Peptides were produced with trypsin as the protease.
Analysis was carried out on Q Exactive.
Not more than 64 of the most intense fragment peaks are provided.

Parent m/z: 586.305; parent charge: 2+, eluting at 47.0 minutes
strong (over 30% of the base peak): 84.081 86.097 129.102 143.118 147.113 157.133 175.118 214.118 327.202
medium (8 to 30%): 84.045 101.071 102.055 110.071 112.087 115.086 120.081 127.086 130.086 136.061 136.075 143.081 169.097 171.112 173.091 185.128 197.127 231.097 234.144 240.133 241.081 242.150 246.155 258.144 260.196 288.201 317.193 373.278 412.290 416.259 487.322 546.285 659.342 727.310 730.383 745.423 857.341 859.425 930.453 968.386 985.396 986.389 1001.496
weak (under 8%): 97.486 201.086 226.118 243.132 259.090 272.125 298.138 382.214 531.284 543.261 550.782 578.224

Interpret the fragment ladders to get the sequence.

Precursor m/z 586.305 at 2+ works out to 1170.595 Da neutral mass.

From a start of water plus a proton (19.018), the y ions read from the C-terminal end:
y1 175.118: +156.100 = R
y2 246.155: +71.037 = A
y3 317.193: +71.038 = A
y4 416.259: +99.066 = V
y5 531.284: +115.025 = D
y6 659.342: +128.058 = Q
y7 730.383: +71.041 = A
y8 859.425: +129.042 = E
y9 930.453: +71.028 = A
y10 1001.496: +71.043 = A
Final y -> MH+: 170.11 = tentatively A + V, or G + L/I, order unknown

b ladder as read from the N-terminus, with a proton (1.007) as the base:
b2 171.112: +170.105 = tentatively A + V, or G + L/I, order unknown
b3 242.150: +71.038 = A

These singly charged ions give only part of the sequence: <170.105>AAEAQDVAAR.

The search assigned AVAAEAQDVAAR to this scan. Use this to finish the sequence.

170.105 Da is AV, whose residues add up to 170.106.
Peptide mass: 1170.599 Da (calculated).

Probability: 99%
Peak labels:
84.05 → immonium E-H2O
101.07 → immonium Q
102.06 → immonium E
112.09 → immonium R-NH3
143.12 → a2
171.11 → b2
175.12 → y1
242.15 → b3
246.16 → y2
317.19 → y3
416.26 → y4
531.28 → y5
550.78 → y11 2+
659.34 → y6
730.38 → y7
859.43 → y8
930.45 → y9
1001.50 → y10